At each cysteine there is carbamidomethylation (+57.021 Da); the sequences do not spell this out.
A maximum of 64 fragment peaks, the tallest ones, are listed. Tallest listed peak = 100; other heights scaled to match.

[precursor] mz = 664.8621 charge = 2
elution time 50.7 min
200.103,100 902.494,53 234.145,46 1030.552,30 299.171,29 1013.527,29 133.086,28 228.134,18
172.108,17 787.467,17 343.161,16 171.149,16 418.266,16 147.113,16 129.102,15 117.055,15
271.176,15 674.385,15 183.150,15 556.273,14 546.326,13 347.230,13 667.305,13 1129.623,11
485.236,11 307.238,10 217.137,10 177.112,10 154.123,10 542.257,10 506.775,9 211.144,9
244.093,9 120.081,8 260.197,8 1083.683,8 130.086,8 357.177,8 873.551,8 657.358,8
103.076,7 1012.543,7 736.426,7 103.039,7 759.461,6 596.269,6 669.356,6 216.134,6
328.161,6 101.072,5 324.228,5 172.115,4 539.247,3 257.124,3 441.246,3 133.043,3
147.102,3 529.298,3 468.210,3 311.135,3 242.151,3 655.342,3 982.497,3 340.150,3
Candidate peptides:
#1 (carb)-GVVQDLQQAISK (0.85)
Formula: C56H97N17O20; Calculated mass: 1327.7096 Da; Share of listed intensity explained: 70%; Bonds covered: 10 of 11; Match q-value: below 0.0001; Organism: Mus musculus; Observed mass: 1327.710 Da; Stretches of unproven order: G1-V2
Labelled peaks: {"Q immonium": 101.072, "y1-H2O": 129.102, "y1-NH3": 130.086, "y1": 147.113, "a2": 172.108, "b2": 200.103, "y2-H2O": 216.134, "internal-VQ": 228.134, "y2": 234.145, "internal-LQ": 242.151, "internal-QD": 244.093, "internal-QQ": 257.124, "a3": 271.176, "b3": 299.171, "internal-QQA": 328.161, "internal-VQD": 343.161, "y3": 347.230, "internal-QDL": 357.177, "y4": 418.266, "internal-LQQA": 441.246, "internal-QDLQ": 485.236, "y9-H2O++": 506.775, "y5-NH3": 529.298, "b5": 542.257, "y5": 546.326, "b6": 655.342, "y6-NH3": 657.358, "y6": 674.385, "y7": 787.467, "y8": 902.494, "b9": 982.497, "y9-H2O": 1012.543, "y9-NH3": 1013.527, "y9": 1030.552, "y10": 1129.623}

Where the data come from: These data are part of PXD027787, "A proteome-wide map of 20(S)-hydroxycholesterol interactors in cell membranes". Sample origin: Mus musculus. Conditions of this sample: strain: NIH3T3; material: cell lysate; extract: biotinylated 20(S)-hydroxycholesterol probe pulldown. Digestion: trypsin. Peptides were fragmented with HCD.